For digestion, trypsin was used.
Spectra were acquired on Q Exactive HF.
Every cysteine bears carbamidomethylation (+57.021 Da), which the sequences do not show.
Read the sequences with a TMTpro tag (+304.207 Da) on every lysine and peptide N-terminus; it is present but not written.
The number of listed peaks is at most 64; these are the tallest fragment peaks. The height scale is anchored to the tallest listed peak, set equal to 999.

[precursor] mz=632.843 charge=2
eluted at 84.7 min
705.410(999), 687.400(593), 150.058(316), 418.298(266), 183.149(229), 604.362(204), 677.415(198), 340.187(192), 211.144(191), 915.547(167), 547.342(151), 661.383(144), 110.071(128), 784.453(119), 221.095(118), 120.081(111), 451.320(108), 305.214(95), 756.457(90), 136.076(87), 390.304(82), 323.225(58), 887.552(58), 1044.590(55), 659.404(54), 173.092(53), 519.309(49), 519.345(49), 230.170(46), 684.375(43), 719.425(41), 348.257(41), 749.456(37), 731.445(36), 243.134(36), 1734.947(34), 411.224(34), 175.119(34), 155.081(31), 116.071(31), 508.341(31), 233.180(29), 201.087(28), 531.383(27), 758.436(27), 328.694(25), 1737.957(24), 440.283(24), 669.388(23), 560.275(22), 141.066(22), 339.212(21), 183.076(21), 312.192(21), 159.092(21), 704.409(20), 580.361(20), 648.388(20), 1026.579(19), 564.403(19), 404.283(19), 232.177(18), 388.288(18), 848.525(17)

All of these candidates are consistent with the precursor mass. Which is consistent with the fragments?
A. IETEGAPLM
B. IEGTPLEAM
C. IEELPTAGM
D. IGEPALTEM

Answer: B, IEGTPLEAM. In terms of matched b and y ions, the counts are 4 for A, 9 for B, 3 for C and 3 for D.

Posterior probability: 99%
Assignments:
150.058: y1
221.095: y2
560.275: y5
418.298: b1
547.342: b2
604.362: b3
705.410: b4
915.547: b6
1044.590: b7
687.400: b4-H2O
784.453: b5-H2O
1026.579: b7-H2O
390.304: a1
519.345: a2
677.415: a4
887.552: a6
173.092: internal EA-CO
183.076: internal EA-H2O
183.149: internal PL-CO
201.087: internal EA
211.144: internal PL
243.134: internal LE
312.192: internal TPL
340.187: internal PLE
411.224: internal PLEA
305.214: intact tag